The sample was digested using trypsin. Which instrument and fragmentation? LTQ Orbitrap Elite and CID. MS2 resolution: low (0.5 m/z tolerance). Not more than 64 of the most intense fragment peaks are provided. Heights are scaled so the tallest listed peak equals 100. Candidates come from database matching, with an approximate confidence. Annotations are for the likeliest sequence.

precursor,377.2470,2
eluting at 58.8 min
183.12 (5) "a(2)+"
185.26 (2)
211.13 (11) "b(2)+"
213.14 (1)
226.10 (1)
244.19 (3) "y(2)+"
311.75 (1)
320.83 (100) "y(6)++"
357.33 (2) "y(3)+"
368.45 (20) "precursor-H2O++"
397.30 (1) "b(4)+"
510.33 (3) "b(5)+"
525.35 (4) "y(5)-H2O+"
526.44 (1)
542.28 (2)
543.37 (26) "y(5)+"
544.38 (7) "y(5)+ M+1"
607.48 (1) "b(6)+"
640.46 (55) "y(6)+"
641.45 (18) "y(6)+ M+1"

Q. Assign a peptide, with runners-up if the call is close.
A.
* IPSVLPK (confident)

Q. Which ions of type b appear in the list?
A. b2, b4, b5 and b6.